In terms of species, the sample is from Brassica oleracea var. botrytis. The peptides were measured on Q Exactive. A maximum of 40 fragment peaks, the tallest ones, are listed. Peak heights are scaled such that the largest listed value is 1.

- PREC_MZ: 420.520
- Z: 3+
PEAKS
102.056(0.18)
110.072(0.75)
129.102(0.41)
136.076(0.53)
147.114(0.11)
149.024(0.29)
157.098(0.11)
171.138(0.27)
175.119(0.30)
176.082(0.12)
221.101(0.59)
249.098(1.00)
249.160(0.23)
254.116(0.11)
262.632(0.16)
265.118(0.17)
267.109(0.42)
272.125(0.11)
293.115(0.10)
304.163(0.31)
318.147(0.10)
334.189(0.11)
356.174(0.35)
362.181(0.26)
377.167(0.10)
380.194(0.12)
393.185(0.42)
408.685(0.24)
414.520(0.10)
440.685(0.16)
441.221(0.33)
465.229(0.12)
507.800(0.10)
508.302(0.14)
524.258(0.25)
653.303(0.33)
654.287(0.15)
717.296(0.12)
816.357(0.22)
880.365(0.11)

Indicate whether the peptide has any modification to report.
Yes, modified as follows: oxidation on M6.

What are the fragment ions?
y1 = 175.12 | y2 = 304.16 | y3 = 441.22 | y5 = 717.30 | y6 = 880.37 | y6^2 = 440.69 | b2 = 267.11 | b3 = 380.19 | y4-CH4SO = 524.26 | y5-CH4SO = 653.30 | y6-CH4SO = 816.36 | y6-CH4SO^2 = 408.69 | b2-H2O = 249.10 | b3-H2O = 362.18 | b5-H2O = 654.29 | a1 = 102.06 | precursor-H2O^3 = 414.52 | int(YE-CO) = 265.12 | int(YE) = 293.12 | imm. H = 110.07 | imm. Y = 136.08

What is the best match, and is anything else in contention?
{"EHIYEM[Oxidation]HER": "confident, 99%"}

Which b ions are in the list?
b2 and b3.

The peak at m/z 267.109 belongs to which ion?
m/z 267.109 = b2; the first 2 residues (EH), charge 1+.

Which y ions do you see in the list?
y1, y2, y3, y5 and y6.